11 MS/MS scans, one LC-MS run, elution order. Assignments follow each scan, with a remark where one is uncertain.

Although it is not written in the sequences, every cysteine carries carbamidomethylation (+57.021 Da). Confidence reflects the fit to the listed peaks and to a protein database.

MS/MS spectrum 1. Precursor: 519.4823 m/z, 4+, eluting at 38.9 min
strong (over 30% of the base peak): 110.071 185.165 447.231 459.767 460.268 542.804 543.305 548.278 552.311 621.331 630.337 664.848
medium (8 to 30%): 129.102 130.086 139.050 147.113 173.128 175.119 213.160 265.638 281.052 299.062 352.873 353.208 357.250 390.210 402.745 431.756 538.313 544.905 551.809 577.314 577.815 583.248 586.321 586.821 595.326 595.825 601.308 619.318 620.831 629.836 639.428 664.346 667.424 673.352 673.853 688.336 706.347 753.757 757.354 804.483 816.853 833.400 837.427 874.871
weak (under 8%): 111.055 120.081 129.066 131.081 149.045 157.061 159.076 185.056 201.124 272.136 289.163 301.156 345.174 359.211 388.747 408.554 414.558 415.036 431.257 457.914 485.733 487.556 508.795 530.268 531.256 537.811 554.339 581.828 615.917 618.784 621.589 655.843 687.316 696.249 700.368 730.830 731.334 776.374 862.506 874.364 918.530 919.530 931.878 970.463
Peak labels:
- imm(H), 110.071
- y(1)-H2O, 129.102
- y(1)-NH3, 130.086
- y(1), 147.113
- a(2), 185.165
- b(2), 213.160
- y(3), 357.250
- y(8)^2, 485.733
- y(12)^3, 487.556
- y(14)^3, 544.905
- y(15)^3, 583.248
- y(10)^2, 618.784
- y(16)^3, 621.589
- y(11)^2, 687.316
- y(12)^2, 730.830
- y(12)^2 13C, 731.334
- y(6), 776.374
- y(14)^2, 816.853
- y(7), 833.400
- y(15)^2, 874.364
- y(15)^2 13C, 874.871
- y(16)^2, 931.878
- y(8), 970.463
Possible peptides:
1. VIDN[Deamidated]GDSHHEHGMCQPLK, highly likely, 85%

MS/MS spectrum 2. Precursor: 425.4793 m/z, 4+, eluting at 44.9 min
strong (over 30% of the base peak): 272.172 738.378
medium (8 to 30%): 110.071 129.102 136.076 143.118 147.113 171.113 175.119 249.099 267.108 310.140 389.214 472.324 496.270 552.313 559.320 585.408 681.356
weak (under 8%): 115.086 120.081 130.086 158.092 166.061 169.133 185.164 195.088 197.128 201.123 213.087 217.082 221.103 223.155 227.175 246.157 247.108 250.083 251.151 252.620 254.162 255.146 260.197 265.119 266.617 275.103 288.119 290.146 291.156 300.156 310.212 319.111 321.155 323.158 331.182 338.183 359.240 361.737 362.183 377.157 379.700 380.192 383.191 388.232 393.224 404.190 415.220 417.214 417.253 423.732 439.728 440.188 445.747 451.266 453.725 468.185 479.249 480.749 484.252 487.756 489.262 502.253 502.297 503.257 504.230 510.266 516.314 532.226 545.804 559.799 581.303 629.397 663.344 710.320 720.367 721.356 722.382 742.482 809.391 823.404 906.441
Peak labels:
- imm(H), 110.071
- y(1)-NH3, 158.092
- y(1), 175.119
- b(2), 217.082
- y(2)-H2O, 254.162
- y(2)-NH3, 255.146
- y(2), 272.172
- y(5)^2, 291.156
- internal-PPD, 310.140
- internal-PVI, 310.212
- b(8)^2, 404.190
- a(4), 440.188
- b(9)^2, 453.725
- b(4), 468.185
- y(4), 484.252
- b(10)^2, 510.266
- b(11)^2, 559.799
- y(5), 581.303
- y(6)-NH3, 663.344
- b(7), 710.320
- b(9), 906.441
Possible peptides:
1. TDNHGGKPVIVPPDPR, almost certain, 99%

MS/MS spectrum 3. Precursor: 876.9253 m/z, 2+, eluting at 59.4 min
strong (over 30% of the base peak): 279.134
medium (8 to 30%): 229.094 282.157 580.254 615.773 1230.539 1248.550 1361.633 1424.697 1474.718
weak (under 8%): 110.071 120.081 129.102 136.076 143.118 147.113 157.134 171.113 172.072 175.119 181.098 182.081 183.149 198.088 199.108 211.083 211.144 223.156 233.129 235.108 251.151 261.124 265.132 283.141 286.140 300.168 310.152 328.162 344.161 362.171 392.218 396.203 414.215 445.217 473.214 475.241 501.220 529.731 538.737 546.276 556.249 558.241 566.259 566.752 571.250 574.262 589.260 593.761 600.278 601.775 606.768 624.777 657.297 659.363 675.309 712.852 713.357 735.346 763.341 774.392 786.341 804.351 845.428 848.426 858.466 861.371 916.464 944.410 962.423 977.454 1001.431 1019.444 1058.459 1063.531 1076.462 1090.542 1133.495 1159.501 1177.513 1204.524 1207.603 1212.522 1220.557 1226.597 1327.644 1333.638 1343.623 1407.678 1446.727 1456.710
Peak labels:
- imm(H), 110.071
- imm(F), 120.081
- imm(Y), 136.076
- b(2), 172.072
- y(1), 175.119
- b(3)-H2O, 211.083
- b(3), 229.094
- a(4), 300.168
- b(4)-H2O, 310.152
- b(4), 328.162
- y(3), 475.241
- y(4), 546.276
- y(5), 659.363
- y(12)^2, 712.852
- y(12)^2 13C, 713.357
- y(6), 774.392
- y(7), 845.428
- y(8), 916.464
- y(9), 1063.531
- b(11)-NH3, 1076.462
- y(10), 1226.597
- y(11), 1327.644
- y(12)-NH3, 1407.678
- y(12), 1424.697
Possible peptides:
1. GNGVPTYFAADIAYHR as its M+1 isotope, highly likely, 90%

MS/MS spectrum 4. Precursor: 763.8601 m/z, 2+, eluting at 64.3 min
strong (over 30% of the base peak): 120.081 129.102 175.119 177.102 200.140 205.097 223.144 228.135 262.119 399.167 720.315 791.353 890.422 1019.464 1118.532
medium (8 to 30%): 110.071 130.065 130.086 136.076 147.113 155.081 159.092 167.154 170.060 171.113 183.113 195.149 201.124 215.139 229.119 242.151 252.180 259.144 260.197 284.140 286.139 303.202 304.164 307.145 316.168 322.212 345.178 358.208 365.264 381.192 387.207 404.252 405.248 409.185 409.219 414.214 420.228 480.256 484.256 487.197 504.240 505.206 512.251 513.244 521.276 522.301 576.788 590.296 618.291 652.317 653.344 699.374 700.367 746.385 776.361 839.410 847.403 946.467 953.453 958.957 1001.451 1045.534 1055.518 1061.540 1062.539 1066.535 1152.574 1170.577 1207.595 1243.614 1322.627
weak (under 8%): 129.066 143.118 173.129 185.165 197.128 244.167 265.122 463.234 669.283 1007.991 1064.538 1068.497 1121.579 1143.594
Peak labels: no ion series assigned
Possible peptides: no reliable match

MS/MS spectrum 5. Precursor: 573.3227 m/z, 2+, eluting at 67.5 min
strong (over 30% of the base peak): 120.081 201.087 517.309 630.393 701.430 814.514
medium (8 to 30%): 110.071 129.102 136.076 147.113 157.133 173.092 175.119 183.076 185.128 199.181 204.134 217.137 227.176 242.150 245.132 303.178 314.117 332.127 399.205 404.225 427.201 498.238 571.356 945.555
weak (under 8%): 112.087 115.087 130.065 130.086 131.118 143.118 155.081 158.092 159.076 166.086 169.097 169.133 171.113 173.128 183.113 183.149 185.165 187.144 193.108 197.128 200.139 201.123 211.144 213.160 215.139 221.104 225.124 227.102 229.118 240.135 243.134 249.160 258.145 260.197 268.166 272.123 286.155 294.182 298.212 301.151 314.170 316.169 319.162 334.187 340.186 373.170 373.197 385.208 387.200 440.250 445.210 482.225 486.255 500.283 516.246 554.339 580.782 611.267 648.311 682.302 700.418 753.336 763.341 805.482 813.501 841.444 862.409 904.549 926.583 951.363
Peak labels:
- imm(R-NH3), 112.087
- internal-LA-CO, 157.133
- y(1)-NH3, 158.092
- internal-TG, 159.076
- a(2), 173.092
- y(1), 175.119
- b(2)-H2O, 183.076
- internal-LA, 185.128
- internal-LT-CO, 187.144
- internal-LT-H2O, 197.128
- internal-IL-CO, 199.181
- b(2), 201.087
- internal-LT, 215.139
- internal-ML-CO, 217.137
- internal-IL, 227.176
- internal-ML, 245.132
- y(3)-NH3, 286.155
- internal-LAI, 298.212
- y(3), 303.178
- b(3)-H2O, 314.117
- internal-AML, 316.169
- b(3), 332.127
- y(4)-NH3, 387.200
- y(4), 404.225
- b(4)-H2O, 427.201
- b(4), 445.210
- b(5)-H2O, 498.238
- y(5)-NH3, 500.283
- b(5), 516.246
- y(5), 517.309
- y(6), 630.393
- y(7), 701.430
- y(8), 814.514
- y(9), 945.555
Possible peptides:
1. EAMLAILTGAR, almost certain, 99%

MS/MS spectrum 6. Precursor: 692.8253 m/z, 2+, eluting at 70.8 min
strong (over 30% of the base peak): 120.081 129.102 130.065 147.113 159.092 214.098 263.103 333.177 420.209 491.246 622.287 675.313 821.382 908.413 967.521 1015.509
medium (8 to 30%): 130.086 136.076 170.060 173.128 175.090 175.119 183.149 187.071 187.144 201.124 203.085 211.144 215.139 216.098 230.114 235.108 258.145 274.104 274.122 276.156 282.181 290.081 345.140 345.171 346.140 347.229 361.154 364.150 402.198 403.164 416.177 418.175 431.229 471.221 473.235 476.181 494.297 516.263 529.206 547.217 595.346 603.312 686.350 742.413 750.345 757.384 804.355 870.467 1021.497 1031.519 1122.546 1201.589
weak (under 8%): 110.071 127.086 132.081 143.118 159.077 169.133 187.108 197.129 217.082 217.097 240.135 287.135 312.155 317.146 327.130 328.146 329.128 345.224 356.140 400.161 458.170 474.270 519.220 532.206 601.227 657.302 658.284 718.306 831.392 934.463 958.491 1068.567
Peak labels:
- imm(F), 120.081
- y(1)-H2O, 129.102
- y(1)-NH3, 130.086
- y(1), 147.113
- internal-AS, 159.077
- internal-IS-CO, 173.128
- internal-AM-CO, 175.090
- internal-GE, 187.071
- internal-TI-CO, 187.144
- internal-TI-H2O, 197.129
- internal-IS, 201.124
- internal-AM, 203.085
- internal-TI, 215.139
- internal-SQ, 216.098
- internal-DT, 217.082
- a(2), 235.108
- y(2)-H2O, 258.145
- b(2), 263.103
- internal-SGE, 274.104
- internal-AMA, 274.122
- y(2), 276.156
- internal-SQA, 287.135
- y(3), 333.177
- internal-ASGE, 345.140
- b(3)-H2O, 346.140
- internal-AMAS, 361.154
- b(3), 364.150
- y(4)-H2O, 402.198
- internal-SQAM, 418.175
- y(4), 420.209
- y(5)-H2O, 473.235
- y(5), 491.246
- y(6), 622.287
- y(7)-H2O, 675.313
- y(8)-NH3, 804.355
- y(8), 821.382
- y(9), 908.413
- y(10), 1021.497
- y(11), 1122.546
Possible peptides:
1. FDTISQAMASGEK, almost certain, 99%

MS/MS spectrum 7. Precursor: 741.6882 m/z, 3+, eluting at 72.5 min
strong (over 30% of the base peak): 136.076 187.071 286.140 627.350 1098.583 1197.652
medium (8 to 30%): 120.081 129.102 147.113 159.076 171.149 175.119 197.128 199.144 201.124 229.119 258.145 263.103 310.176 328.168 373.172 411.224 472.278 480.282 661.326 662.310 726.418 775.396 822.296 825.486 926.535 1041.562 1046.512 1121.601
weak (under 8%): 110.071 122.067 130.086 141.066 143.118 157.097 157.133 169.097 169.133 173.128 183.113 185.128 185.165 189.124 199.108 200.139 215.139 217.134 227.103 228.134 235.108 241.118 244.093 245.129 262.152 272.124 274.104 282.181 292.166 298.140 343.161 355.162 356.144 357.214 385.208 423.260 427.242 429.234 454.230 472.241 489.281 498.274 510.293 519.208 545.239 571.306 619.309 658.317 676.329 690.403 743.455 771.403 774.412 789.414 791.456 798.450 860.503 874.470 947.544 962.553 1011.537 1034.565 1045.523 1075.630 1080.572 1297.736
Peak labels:
- imm(Y), 136.076
- y(1), 175.119
- a(2), 201.124
- b(2), 229.119
- y(2)-NH3, 245.129
- y(2), 262.152
- b(3)-H2O, 310.176
- b(4)-H2O, 411.224
- b(4), 429.234
- b(5)-H2O, 510.293
- y(6), 662.310
- y(7), 775.396
- y(8), 874.470
- b(9), 1046.512
Possible peptides:
1. VEVTVPEEYMGDVIGDLN[Deamidated]SR, about even, 55%

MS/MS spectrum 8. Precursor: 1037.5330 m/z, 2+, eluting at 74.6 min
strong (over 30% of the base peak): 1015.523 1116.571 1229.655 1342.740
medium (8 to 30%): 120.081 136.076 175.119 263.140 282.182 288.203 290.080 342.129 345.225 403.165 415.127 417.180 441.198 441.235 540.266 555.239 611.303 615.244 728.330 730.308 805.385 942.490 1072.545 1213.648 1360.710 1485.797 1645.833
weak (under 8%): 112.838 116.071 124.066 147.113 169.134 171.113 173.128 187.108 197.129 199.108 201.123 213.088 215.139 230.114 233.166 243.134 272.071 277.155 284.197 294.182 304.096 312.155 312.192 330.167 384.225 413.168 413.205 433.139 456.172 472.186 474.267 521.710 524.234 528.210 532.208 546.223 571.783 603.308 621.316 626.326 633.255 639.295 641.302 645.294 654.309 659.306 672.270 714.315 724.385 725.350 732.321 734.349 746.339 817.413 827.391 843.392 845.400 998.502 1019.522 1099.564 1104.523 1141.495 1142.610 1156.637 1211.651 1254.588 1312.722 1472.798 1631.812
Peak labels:
- internal-GL, 171.113
- internal-SI-CO, 173.128
- y(1), 175.119
- b(2), 187.108
- internal-IT-H2O, 197.129
- internal-TP, 199.108
- internal-SI, 201.123
- internal-IT, 215.139
- internal-IE, 243.134
- internal-EC-H2O, 272.071
- b(3)-H2O, 282.182
- y(2), 288.203
- internal-EC, 290.080
- internal-ITP-H2O, 294.182
- internal-CE[Methyl], 304.096
- internal-SIE-H2O, 312.155
- internal-ITP, 312.192
- internal-SIE, 330.167
- y(3), 345.225
- internal-IEC, 403.165
- internal-ECE[Methyl]-H2O, 415.127
- internal-CE[Methyl]L, 417.180
- internal-ECE[Methyl], 433.139
- y(4), 474.267
- internal-IECE[Methyl], 546.223
- y(5), 603.308
- b(6)-H2O, 714.315
- b(6), 732.321
- y(6), 734.349
- y(7), 805.385
- a(7), 817.413
- b(7)-H2O, 827.391
- b(7), 845.400
- y(9)-NH3, 998.502
- y(9), 1015.523
- y(10), 1116.571
- y(11)-H2O, 1211.651
- y(11), 1229.655
- y(12), 1342.740
- y(13), 1485.797
- y(14), 1645.833
Possible peptides:
1. VSIECE[Methyl]LITPIAMEEGLR, highly likely, 90%

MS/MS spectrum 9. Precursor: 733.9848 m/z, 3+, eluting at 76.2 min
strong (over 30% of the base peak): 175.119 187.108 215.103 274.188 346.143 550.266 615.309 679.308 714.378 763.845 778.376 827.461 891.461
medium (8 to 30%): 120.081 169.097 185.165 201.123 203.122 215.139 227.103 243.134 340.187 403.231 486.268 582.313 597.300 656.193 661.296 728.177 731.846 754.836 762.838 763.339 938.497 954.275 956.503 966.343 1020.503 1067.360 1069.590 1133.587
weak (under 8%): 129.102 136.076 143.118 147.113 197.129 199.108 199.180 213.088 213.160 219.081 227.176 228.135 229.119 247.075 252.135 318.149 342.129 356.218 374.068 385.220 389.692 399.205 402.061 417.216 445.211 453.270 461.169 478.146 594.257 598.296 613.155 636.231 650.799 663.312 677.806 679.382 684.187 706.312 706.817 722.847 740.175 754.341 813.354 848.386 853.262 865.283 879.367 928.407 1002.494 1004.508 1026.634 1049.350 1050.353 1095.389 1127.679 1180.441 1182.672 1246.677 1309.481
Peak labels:
- y(1), 175.119
- internal-LV-CO, 185.165
- a(2), 187.108
- internal-PE-CO, 199.108
- internal-LL-CO, 199.180
- internal-VE-CO, 201.123
- internal-DP, 213.088
- internal-LV, 213.160
- b(2), 215.103
- internal-EL-CO, 215.139
- internal-DM-CO, 219.081
- internal-PE, 227.103
- internal-LL, 227.176
- internal-VE, 229.119
- internal-EL, 243.134
- internal-DM, 247.075
- y(2), 274.188
- a(3), 318.149
- internal-PEL, 340.187
- internal-DPE, 342.129
- b(3), 346.143
- internal-ELL, 356.218
- y(3)-H2O, 385.220
- y(6)^2, 389.692
- y(3), 403.231
- a(4), 417.216
- b(4), 445.211
- internal-PELL, 453.270
- y(4)-CH4SO, 486.268
- y(4), 550.266
- internal-PELLE, 582.313
- b(5), 613.155
- y(5)-CH4SO, 615.309
- y(5)-H2O, 661.296
- y(5), 679.308
- y(6)-CH4SO, 714.378
- b(6), 728.177
- y(6), 778.376
- y(7)-CH4SO, 827.461
- y(7), 891.461
- b(8), 954.275
- y(8)-CH4SO, 956.503
- y(8)-H2O, 1002.494
- y(8), 1020.503
- b(9)-H2O, 1049.350
- b(9)-H2O 13C, 1050.353
- b(9), 1067.360
- y(9)-CH4SO, 1069.590
- y(9), 1133.587
- b(10), 1180.441
- y(10)-CH4SO, 1182.672
- y(10), 1246.677
- b(11), 1309.481
Possible peptides:
1. VDMVDDPELLELVEM[Oxidation]EVR + an iron(III) ion in place of three protons (+52.911 Da) (site open), highly likely, 90%

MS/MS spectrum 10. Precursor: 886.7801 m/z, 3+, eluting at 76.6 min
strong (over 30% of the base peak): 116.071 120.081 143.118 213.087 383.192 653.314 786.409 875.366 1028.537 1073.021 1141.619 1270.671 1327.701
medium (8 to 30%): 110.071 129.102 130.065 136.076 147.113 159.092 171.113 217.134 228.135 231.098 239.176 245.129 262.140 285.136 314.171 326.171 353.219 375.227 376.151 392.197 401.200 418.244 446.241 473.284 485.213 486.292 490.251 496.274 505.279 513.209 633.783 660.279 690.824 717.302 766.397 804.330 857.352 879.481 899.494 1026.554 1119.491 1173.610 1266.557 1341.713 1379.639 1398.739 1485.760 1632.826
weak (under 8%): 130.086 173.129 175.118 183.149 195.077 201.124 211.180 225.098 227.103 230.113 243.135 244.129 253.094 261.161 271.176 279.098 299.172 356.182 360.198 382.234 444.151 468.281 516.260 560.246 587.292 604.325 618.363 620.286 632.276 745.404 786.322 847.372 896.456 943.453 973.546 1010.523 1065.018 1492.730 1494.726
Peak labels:
- imm(H), 110.071
- imm(F), 120.081
- y(1)-H2O, 129.102
- y(1)-NH3, 130.086
- imm(Y), 136.076
- a(2), 143.118
- y(1), 147.113
- b(2), 171.113
- y(2)-H2O, 244.129
- y(2), 262.140
- b(3), 314.171
- y(3), 375.227
- internal-PYD, 376.151
- b(4)-H2O, 383.192
- internal-PFF, 392.197
- b(4), 401.200
- y(4), 490.251
- b(5)-H2O, 496.274
- internal-PFFL, 505.279
- internal-PYDH, 513.209
- internal-PFFLI, 618.363
- y(5), 653.314
- internal-PYDHF, 660.279
- internal-PYDHFG, 717.302
- y(6), 766.397
- y(7), 879.481
- y(8), 1026.554
- y(18)^2, 1073.021
- y(9), 1173.610
- y(10), 1270.671
- y(11), 1341.713
- y(13), 1485.760
- y(14), 1632.826
Possible peptides:
1. GLE[Methyl]SIPYDHFGSAPFFLIYDLDK, highly likely, 90%

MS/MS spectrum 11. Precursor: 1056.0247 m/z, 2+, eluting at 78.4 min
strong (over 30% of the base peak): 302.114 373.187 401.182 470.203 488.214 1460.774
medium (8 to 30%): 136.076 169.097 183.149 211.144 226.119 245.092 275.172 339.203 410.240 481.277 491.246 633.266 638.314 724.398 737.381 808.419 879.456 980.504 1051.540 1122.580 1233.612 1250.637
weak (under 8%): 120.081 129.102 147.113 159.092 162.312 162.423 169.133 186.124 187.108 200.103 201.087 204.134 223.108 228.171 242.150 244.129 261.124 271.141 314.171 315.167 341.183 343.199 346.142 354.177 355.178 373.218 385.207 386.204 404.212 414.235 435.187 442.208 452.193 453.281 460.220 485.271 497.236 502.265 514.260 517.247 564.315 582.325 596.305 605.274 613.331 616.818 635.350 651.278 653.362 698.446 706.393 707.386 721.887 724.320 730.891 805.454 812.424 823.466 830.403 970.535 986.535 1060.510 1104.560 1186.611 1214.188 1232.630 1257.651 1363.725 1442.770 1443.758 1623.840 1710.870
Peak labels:
- imm(F), 120.081
- y(1)-H2O, 129.102
- imm(Y), 136.076
- y(1), 147.113
- internal-PI-CO, 183.149
- y(2)-H2O, 186.124
- y(2)-NH3, 187.108
- internal-QA, 200.103
- internal-EA, 201.087
- y(2), 204.134
- internal-PI, 211.144
- internal-GVS-H2O, 226.119
- internal-IQ, 242.150
- internal-GVS, 244.129
- b(2), 245.092
- internal-YP, 261.124
- internal-QAA, 271.141
- y(3), 275.172
- b(3), 302.114
- internal-AATA, 315.167
- internal-PIQ, 339.203
- internal-TAAV, 343.199
- a(4), 373.187
- y(4)-H2O, 386.204
- b(4), 401.182
- y(4), 404.212
- internal-PIQA, 410.240
- internal-FSEA, 435.187
- a(5), 460.220
- b(5)-H2O, 470.203
- internal-PIQAA, 481.277
- b(5), 488.214
- y(5), 491.246
- internal-YPIQ, 502.265
- internal-PIQAAT, 582.325
- y(13)-H2O^2, 616.818
- b(6)-H2O, 633.266
- y(6), 638.314
- b(6), 651.278
- y(15)-H2O^2, 721.887
- y(15)^2, 730.891
- y(7), 737.381
- y(8), 808.419
- y(16)^2, 812.424
- y(9), 879.456
- y(10), 980.504
- y(11), 1051.540
- b(10), 1060.510
- y(12)-H2O, 1104.560
- y(12), 1122.580
- y(13)-H2O, 1232.630
- y(13)-NH3, 1233.612
- y(13), 1250.637
- y(14), 1363.725
- y(15)-H2O, 1442.770
- y(15)-NH3, 1443.758
- y(15), 1460.774
- y(16), 1623.840
- y(17), 1710.870
Possible peptides:
1. FN[Ammonia-loss]GVSYPIQAATAAVFSEAGK, more likely than not, 75%

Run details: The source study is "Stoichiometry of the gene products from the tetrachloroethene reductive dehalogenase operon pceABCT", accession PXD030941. The sample analysed here came from Dehalobacter restrictus. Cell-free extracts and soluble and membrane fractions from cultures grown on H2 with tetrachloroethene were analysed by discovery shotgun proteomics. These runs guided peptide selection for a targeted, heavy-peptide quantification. The protease here was trypsin. The spectra come from Orbitrap Exploris 480, and fragmentation was by HCD.